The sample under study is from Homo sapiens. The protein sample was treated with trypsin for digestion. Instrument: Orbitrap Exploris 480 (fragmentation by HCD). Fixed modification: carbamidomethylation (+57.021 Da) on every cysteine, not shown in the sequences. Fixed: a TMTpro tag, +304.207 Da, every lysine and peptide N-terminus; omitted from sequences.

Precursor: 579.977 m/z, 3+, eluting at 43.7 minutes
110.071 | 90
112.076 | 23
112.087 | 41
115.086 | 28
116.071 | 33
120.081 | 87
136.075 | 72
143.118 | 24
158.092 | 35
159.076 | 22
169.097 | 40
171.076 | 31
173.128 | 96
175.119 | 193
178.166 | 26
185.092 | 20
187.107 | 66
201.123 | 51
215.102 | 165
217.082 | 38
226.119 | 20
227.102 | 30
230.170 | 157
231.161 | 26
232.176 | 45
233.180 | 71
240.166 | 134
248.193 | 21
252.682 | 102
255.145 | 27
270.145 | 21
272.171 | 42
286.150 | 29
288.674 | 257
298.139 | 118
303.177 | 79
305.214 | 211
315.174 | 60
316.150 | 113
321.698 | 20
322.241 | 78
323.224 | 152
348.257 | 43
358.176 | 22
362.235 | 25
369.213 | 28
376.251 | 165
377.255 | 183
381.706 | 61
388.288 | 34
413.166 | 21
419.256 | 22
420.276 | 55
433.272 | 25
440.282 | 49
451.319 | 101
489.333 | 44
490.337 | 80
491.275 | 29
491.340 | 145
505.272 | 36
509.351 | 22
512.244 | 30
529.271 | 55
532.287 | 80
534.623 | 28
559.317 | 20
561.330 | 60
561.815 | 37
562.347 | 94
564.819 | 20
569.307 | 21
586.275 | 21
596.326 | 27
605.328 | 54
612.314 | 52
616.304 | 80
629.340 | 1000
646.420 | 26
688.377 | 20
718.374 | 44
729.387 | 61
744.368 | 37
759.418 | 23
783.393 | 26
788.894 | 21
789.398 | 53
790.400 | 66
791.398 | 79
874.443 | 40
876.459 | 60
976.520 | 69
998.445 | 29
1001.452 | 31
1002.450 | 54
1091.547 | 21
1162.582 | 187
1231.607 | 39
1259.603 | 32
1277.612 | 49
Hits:
* RN(deam)ANTFISPQ(deam)QR - secure
Chemical formula: C68[13C]7H121N21[15N]2O24
Theoretical neutral mass: 1736.9130 Da
Matched intensity: 25%
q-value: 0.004
Protein match: Matrix Gla protein (MGP, P08493)
Location: 38-49
Protein's organism: Homo sapiens
Measured neutral mass: 1736.909 Da
Stretches of unproven order: N4-T5, P9-Q10
Assignments:
288.67	b2^2
305.21	whole tag
175.12	y1
1162.58	y10
120.08	imm. F
616.30	y5
303.18	y2
729.39	y6
876.46	y7
529.27	y4
605.33	b8^2
1277.61	y11
718.37	b10^2
112.09	imm. R-NH3
561.82	b7^2
505.27	b6^2
158.09	y1-NH3
1259.60	y11-H2O
512.24	y4-NH3
286.15	y2-NH3
596.33	b8-H2O^2
231.16	b1^2
1091.55	y9
559.32	b2-NH3